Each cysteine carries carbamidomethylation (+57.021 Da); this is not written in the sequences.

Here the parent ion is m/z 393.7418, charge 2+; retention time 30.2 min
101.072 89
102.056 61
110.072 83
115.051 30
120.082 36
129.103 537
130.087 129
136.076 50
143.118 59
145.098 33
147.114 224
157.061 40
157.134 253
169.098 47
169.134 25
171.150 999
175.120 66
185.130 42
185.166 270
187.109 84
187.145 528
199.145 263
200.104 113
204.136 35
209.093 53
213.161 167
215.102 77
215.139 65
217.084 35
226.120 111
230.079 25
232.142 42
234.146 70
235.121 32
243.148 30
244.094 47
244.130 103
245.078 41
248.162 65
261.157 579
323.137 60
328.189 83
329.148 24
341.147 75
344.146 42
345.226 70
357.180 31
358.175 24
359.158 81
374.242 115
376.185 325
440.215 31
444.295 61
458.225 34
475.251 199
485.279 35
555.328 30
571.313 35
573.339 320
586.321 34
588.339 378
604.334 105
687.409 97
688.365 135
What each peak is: 147.114 y1+; 261.157 y2+; 376.185 y3+; 475.251 y4+; 588.339 y5+; 687.409 y6+; 199.145 b2+; 129.103 y1-H2O+; 130.087 y1-NH3+; 243.148 y2-H2O+; 244.130 y2-NH3+; 358.175 y3-H2O+; 359.158 y3-NH3+; 458.225 y4-NH3+; 571.313 y5-NH3+; 171.150 a2+; 185.166 int VL-CO; 187.109 int VD-CO; 213.161 int VL; 215.102 int VD; 230.079 int DN; 328.189 int LVD; 329.148 int VDN
Best candidate: VVLVDNK - 0.99
PTMs: none
Molecular formula: C35H63N9O11
Calculated monoisotopic mass: 785.4647 Da
Intensity explained: 59%
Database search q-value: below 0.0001
Protein: Large ribosomal subunit protein eL14 (RPL14, A0A1D8PFL9)
Protein positions: 18-24
Neutral mass: 785.469 Da
Stretches of unproven order: none

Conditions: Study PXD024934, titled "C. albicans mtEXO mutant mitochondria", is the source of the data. The sample was obtained from Candida albicans. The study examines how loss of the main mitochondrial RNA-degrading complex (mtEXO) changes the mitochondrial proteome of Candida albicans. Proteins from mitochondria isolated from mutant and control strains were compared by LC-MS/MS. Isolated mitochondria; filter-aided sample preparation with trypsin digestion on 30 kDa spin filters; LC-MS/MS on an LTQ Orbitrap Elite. The sample: material: isolated mitochondria; extract: FASP trypsin digest. Proteolytic enzyme: trypsin. Instrument: LTQ Orbitrap Elite; fragmentation: HCD.